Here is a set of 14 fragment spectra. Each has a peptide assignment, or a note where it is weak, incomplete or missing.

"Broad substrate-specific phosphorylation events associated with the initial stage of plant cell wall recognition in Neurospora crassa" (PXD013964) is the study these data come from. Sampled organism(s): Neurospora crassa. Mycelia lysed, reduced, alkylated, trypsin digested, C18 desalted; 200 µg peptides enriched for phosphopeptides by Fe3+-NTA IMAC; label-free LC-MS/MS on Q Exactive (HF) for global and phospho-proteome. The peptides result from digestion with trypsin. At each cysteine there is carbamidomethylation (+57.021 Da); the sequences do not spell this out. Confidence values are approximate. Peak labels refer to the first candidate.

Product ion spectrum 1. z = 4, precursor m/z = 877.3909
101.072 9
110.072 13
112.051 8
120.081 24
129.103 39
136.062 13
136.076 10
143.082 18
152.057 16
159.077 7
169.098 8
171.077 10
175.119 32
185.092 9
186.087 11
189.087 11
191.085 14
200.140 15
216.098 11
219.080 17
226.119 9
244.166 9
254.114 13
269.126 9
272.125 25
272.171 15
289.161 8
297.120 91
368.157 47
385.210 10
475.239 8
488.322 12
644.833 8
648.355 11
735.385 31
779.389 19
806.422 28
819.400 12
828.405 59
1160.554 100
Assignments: y1+ +R at 175.119, y4+ +TVL at 488.322, y5+ +C at 648.355, y6+ +S at 735.385, y7+ +A at 806.422, b2+ +TS at 189.087, b2-H2O+ at 171.077, b3-H2O+ at 272.125, b4-H2O+ at 385.210, internal GTG at 216.098, Imm-H at 110.072
Sequences that fit: {"TSTISS(ph)VGTGTDTATNTATNHNSGDDLASCTVLR via the M+1 peak": 0.10, "TSTISSVGTGTDTATNTATNHNS(ph)GDDLASCTVLR via the M+1 peak": 0.10, "TSTIS(ph)SVGTGTDTATNTATNHNSGDDLASCTVLR via the M+1 peak": 0.05, "TST(ph)ISSVGTGTDTATNTATNHNSGDDLASCTVLR via the M+1 peak": 0.05}
Same sequence; the site is what is uncertain.

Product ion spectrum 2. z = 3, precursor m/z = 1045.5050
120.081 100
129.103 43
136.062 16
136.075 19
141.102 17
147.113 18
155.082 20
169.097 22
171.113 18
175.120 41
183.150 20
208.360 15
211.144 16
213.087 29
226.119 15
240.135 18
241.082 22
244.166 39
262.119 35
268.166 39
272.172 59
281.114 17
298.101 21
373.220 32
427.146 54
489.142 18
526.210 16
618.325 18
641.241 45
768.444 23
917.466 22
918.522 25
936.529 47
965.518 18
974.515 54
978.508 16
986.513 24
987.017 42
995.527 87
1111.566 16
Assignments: y1+ +R at 175.120, y2+ +P at 272.172, y3+ +T at 373.220, y7+ at 768.444, y9+ +PA at 936.529, b2+ +FN at 262.119, b5+ +VKE at 618.325, y9-H2O+ at 918.522, internal PLG at 268.166, Imm-F at 120.081
Sequences that fit: {"FNVKEPDVITIDDNSPMTT(ph)PAPLGQTPR via the M+1 peak": 0.40, "FNVKEPDVITIDDNS(ph)PMTTPAPLGQTPR via the M+1 peak": 0.15, "FNVKEPDVIT(ph)IDDNSPMTTPAPLGQTPR via the M+1 peak": 0.15, "FNVKEPDVITIDDNSPMT(ph)TPAPLGQTPR via the M+1 peak": 0.15}
Same sequence; the site is what is uncertain.
Protein match: P-loop containing nucleoside triphosphate hydrolase protein (NCU05936, Q7S2E2)

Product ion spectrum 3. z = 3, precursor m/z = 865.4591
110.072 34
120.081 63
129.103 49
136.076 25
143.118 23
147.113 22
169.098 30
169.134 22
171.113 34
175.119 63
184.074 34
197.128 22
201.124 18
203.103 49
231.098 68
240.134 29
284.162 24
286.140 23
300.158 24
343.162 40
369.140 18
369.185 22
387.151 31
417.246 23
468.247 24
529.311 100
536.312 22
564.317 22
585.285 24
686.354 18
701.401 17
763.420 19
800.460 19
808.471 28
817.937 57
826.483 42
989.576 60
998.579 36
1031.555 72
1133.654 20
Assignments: y1+ +R at 175.119, y5+ at 529.311, y8+ +PVT at 826.483, y19++ at 998.579, b2+ +TE at 231.098, y8-H2O+ at 808.471, y19-H2O++ at 989.576, b4-H3PO4+ at 387.151, a2+ at 203.103, internal PSV at 284.162, Imm-H at 110.072
Sequences that fit: {"TES(ph)SLPGHLRPSVINVPVTPGISR via the M+1 peak": 0.35, "TESS(ph)LPGHLRPSVINVPVTPGISR via the M+1 peak": 0.30, "TESSLPGHLRPS(ph)VINVPVTPGISR via the M+1 peak": 0.10}
Same sequence; the site is what is uncertain.

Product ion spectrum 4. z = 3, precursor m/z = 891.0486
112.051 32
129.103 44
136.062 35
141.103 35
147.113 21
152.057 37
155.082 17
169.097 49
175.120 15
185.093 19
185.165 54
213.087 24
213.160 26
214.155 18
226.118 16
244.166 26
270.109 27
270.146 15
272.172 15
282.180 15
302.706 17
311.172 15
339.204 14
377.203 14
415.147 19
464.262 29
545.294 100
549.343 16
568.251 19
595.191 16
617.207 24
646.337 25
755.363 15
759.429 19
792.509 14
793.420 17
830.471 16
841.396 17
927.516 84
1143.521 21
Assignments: y1+ +K at 147.113, y3+ +TE at 377.203, y5+ +PA at 545.294, y6+ +T at 646.337, y7+ +L at 759.429, y8+ +A at 830.471, y9+ +P at 927.516, y9++ at 464.262, b2+ +LV at 213.160, y1-H2O+ at 129.103, a2+ at 185.165, internal TPA at 270.146, internal PAL at 282.180, internal PDSD at 415.147, internal PDSDSD at 617.207
Sequences that fit: {"LVPDSDSDSDSDADAT(ph)APALTPATEK via the M+2 peak": 0.35, "LVPDSDS(ph)DSDSDADATAPALTPATEK via the M+2 peak": 0.15, "LVPDS(ph)DSDSDSDADATAPALTPATEK via the M+2 peak": 0.15, "LVPDSDSDSDS(ph)DADATAPALTPATEK via the M+2 peak": 0.15}
Same sequence; the site is what is uncertain.

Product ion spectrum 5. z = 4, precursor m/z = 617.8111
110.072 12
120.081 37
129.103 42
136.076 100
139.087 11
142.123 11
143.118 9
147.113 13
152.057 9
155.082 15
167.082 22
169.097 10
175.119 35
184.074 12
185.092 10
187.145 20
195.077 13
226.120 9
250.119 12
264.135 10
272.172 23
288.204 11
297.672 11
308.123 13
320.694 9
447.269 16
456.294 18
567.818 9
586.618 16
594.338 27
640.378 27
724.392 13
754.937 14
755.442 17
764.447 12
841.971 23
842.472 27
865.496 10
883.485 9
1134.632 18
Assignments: y1+ +R at 175.119, y4+ +PLA at 456.294, y6+ +PS at 640.378, y6++ at 320.694, y14++ at 754.937, y16++ +SS at 841.971, a2+ at 187.145, Imm-Y at 136.076, y14++ M+1 at 755.442, y16++ M+1 at 842.472
Sequences that fit: {"LTGTS(ph)PM(ox)SSPIRPGYGKPSPLAR via the M+2 peak": 0.40, "LT(ph)GTSPM(ox)SSPIRPGYGKPSPLAR via the M+2 peak": 0.10, "LTGT(ph)SPM(ox)SSPIRPGYGKPSPLAR via the M+2 peak": 0.05}
Same sequence; the site is what is uncertain.

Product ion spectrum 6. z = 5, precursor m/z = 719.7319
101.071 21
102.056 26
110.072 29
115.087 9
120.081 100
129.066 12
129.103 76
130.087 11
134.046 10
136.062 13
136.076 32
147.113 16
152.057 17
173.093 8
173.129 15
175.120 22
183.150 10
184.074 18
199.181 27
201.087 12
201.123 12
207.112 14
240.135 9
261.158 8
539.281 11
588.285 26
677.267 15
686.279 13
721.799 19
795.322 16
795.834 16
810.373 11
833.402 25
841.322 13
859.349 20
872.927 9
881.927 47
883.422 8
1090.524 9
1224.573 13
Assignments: y1+ +K at 147.113, y2+ +N at 261.158, y12+ at 1224.573, y16++ at 833.402, y17++ +P at 881.927, y17+++ at 588.285, b2+ +GA at 129.066, b15++ at 795.322, b16++ +Q at 859.349, y1-H2O+ at 129.103, y1-NH3+ at 130.087, y17-H2O++ at 872.927, b9-H3PO4+ at 883.422, b14-H2O++ at 721.799, b16-H3PO4++ at 810.373, a2+ at 101.071, internal AE-CO at 173.093, internal AE at 201.087, internal PPSEK at 539.281, Imm-E at 102.056, Imm-H at 110.072, Imm-F at 120.081
Sequences that fit: {"GASS(ph)FRHSASFSSAEQLPPSEKPSKSESSSSSNK via the M+2 peak": 0.30, "GAS(ph)SFRHSASFSSAEQLPPSEKPSKSESSSSSNK via the M+2 peak": 0.30, "GASSFRHS(ph)ASFSSAEQLPPSEKPSKSESSSSSNK via the M+2 peak": 0.10, "GASSFRHSAS(ph)FSSAEQLPPSEKPSKSESSSSSNK via the M+2 peak": 0.05}
Same sequence; the site is what is uncertain.

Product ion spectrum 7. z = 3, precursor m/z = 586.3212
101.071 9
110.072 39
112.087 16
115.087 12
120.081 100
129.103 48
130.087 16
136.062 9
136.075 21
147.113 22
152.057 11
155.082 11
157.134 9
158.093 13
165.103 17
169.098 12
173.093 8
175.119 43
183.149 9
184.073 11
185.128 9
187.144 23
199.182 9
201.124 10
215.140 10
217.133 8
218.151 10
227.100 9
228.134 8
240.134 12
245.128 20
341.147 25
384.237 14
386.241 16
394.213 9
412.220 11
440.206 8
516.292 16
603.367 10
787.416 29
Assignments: y1+ +K at 147.113, y2+ +A at 218.151, y4+ +PA at 386.241, y1-H2O+ at 129.103, y1-NH3+ at 130.087, y2-NH3+ at 201.124, internal PAA at 240.134, internal EPN at 341.147, Imm-Q at 101.071, Imm-R-NH3 at 112.087, Imm-F at 120.081
Sequences that fit: {"FQTALEREPNALPAAK via the M+1 peak": 0.25, "KGISLSLAQY(ph)QNLLK via the M+1 peak": 0.15, "KGISLS(ph)LAQYQNLLK via the M+1 peak": 0.05}

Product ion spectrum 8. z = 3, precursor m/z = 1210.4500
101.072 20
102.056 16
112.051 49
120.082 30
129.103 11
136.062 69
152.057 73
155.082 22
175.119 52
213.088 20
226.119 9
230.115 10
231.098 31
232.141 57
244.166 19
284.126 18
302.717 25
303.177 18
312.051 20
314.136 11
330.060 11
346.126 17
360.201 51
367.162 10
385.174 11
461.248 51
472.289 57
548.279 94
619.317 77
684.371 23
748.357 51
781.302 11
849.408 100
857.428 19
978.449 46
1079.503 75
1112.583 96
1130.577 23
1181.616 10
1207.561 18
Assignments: y1+ +R at 175.119, y2+ +G at 232.141, y3+ +A at 303.177, y4+ +G at 360.201, y5+ +T at 461.248, y6+ +S at 548.279, y7+ +A at 619.317, y8+ +E at 748.357, y9+ +T at 849.408, y10+ +E at 978.449, y11+ +T at 1079.503, y12+ +Q at 1207.561, b2-H2O+ at 155.082, b3-H2O+ at 284.126, b4-H2O+ at 385.174, internal TE-H2O at 213.088, internal QT at 230.115, internal TE at 231.098, internal TED at 346.126, Imm-Q at 101.072, Imm-E at 102.056, Imm-F at 120.082
Sequences that fit: {"ATETEDFQT(ph)GAEEFSDDDS(ph)DAQTETEASTGAGR via the M+1 peak": 0.20, "ATETEDFQTGAEEFS(ph)DDDS(ph)DAQTETEASTGAGR via the M+1 peak": 0.20, "AT(ph)ETEDFQTGAEEFSDDDS(ph)DAQTETEASTGAGR via the M+1 peak": 0.15, "ATETEDFQT(ph)GAEEFS(ph)DDDSDAQTETEASTGAGR via the M+1 peak": 0.10}
Same sequence; the site is what is uncertain.

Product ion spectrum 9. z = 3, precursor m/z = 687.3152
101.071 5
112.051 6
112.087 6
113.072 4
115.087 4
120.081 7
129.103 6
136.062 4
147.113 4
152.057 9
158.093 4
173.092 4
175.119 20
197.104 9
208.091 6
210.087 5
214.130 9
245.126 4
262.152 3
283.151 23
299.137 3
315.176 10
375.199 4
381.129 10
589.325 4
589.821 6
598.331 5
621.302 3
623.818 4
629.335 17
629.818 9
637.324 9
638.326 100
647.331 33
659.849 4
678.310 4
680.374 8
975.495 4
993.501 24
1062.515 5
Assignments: y1+ +R at 175.119, y5++ at 315.176, y11++ at 659.849, y1-NH3+ at 158.093, b4-H3PO4+ at 299.137, Imm-Q at 101.071, Imm-R-NH3 at 112.087
Sequences that fit: {"ASS(ph)ASAADQALVYDPNSRR via the M+1 peak": 0.25, "AS(ph)SASAADQALVYDPNSRR via the M+1 peak": 0.15, "ASSAS(ph)AADQALVYDPNSRR via the M+1 peak": 0.15}
Same sequence; the site is what is uncertain.

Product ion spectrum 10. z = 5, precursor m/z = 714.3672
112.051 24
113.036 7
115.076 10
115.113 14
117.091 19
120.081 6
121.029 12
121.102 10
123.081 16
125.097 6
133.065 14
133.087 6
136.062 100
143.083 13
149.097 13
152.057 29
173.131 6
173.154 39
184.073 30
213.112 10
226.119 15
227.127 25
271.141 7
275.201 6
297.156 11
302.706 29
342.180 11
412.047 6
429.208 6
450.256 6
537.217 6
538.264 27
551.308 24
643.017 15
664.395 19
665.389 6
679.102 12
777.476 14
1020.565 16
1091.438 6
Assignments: y4+ at 450.256, y5+ +T at 551.308, y6+ +L at 664.395, y7+ +L at 777.476, y9+ +NE at 1020.565, b7-H3PO4+ at 538.264, b12-H2O+ at 1091.438
Sequences that fit: {"SAGGS(ph)PVPTSTSIAAATAAAGAAALAAATVNELLTTTTK via the M+2 peak": 0.35, "S(ph)AGGSPVPTSTSIAAATAAAGAAALAAATVNELLTTTTK via the M+2 peak": 0.10}
Same sequence; the site is what is uncertain.

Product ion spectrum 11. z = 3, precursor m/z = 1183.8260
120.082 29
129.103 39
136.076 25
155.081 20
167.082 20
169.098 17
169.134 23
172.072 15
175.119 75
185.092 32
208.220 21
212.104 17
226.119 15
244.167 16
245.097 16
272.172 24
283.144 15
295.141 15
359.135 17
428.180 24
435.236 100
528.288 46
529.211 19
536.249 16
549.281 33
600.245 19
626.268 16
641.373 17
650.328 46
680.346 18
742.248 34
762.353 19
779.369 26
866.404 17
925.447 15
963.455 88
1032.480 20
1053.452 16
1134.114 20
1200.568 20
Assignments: y1+ +R at 175.119, y3+ +PY at 435.236, y4+ +N at 549.281, y5+ +T at 650.328, y6+ +E at 779.369, y7+ +S at 866.404, y8+ +P at 963.455, b2+ +GN at 172.072, y9-H3PO4+ at 1032.480, y11-H3PO4+ at 1200.568, internal GP at 155.081, internal PS-H2O at 167.082, internal PA at 169.098, internal PS at 185.092, internal NP at 212.104, internal GPA at 226.119, Imm-F at 120.082, Imm-Y at 136.076
Sequences that fit: {"GNSGDFGMSALNLGNNQSEQGNGPAS(ph)PSETNPYR via the M+2 peak": 0.85}
Theoretical neutral mass: 3546.4743 Da; Backbone bonds with an ion: 8 of 33; Protein match: GYF domain-containing protein (NCU09657, Q7S266)

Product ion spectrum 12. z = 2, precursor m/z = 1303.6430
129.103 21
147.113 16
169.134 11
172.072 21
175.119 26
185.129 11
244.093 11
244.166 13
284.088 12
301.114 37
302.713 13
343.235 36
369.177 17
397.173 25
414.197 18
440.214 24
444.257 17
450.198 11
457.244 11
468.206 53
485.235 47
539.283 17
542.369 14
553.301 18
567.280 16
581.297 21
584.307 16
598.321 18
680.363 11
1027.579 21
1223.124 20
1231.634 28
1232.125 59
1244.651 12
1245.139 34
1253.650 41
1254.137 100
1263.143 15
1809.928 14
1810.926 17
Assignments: y1+ +K at 147.113, y3+ +PV at 343.235, y5+ +AK at 542.369, y10+ at 1027.579, b2+ +GN at 172.072, b3+ +E at 301.114, b4+ +L at 414.197, b5+ +A at 485.235, b6+ +I at 598.321, y1-H2O+ at 129.103, y18-H3PO4+ at 1809.928, b3-NH3+ at 284.088, b4-NH3+ at 397.173, b5-NH3+ at 468.206, b6-NH3+ at 581.297, b7-NH3+ at 680.363, a5+ at 457.244, precursor-H3PO4++ at 1253.650, internal LA at 185.129, internal NE at 244.093, y18-H3PO4+ M+1 at 1810.926
Sequences that fit: {"GNELAIVPEESSIAS(ph)PSSVDAKPVK via the M+2 peak": 0.80, "GNELAIVPEESS(ph)IASPSSVDAKPVK via the M+2 peak": 0.05}
Same sequence; the site is what is uncertain.
Protein match: Peptidase S59 domain-containing protein (NCU04784, Q7S6Q1)

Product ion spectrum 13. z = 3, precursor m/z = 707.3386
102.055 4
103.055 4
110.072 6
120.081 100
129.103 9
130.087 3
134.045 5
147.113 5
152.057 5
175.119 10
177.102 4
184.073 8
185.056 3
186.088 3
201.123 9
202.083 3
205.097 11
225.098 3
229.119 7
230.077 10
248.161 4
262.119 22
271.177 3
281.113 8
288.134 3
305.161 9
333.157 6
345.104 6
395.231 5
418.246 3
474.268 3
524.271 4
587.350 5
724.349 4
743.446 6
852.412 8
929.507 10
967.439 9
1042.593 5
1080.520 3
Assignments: y1+ +K at 147.113, y2+ +T at 248.161, y3+ +F at 395.231, y4+ +E at 524.271, y6+ +AE at 724.349, y8+ +GA at 852.412, y9+ +D at 967.439, y10+ +L at 1080.520, y1-H2O+ at 129.103, y1-NH3+ at 130.087, internal FG-CO at 177.102, internal GGA at 186.088, internal LD-CO at 201.123, internal FG at 205.097, internal LD at 229.119, internal FGG at 262.119, internal FGGA at 333.157, Imm-E at 102.055, Imm-F at 120.081
Sequences that fit: {"LT(ph)IGSRFGGALDGAAEEFTK": 0.50, "LTIGS(ph)RFGGALDGAAEEFTK": 0.40}
Same sequence; the site is what is uncertain.
Protein match: Probable ATP-citrate synthase subunit 1 (B14D6.310, Q8X097)

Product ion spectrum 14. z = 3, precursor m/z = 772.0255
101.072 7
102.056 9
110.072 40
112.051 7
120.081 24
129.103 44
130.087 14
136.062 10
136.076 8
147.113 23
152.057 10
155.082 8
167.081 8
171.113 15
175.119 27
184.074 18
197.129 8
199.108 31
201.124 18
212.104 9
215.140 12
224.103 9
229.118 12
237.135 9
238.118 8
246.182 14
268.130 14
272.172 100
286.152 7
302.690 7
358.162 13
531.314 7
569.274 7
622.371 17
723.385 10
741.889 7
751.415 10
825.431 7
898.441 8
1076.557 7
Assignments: y1+ +K at 147.113, y2+ +V at 246.182, y5+ +EGV at 531.314, b2+ +RE at 286.152, y1-H2O+ at 129.103, y1-NH3+ at 130.087, b5-H3PO4+ at 569.274, b9-H3PO4+ at 898.441, Imm-Q at 101.072, Imm-E at 102.056
Sequences that fit: {"RES(ph)VDGGSKPGM(ox)ALQGDEGVVK via the M+2 peak": 0.75, "RESVDGGS(ph)KPGM(ox)ALQGDEGVVK via the M+2 peak": 0.15}
Same sequence; the site is what is uncertain.
Protein match: Two-component system protein A (hcp-1, Q7RZ05)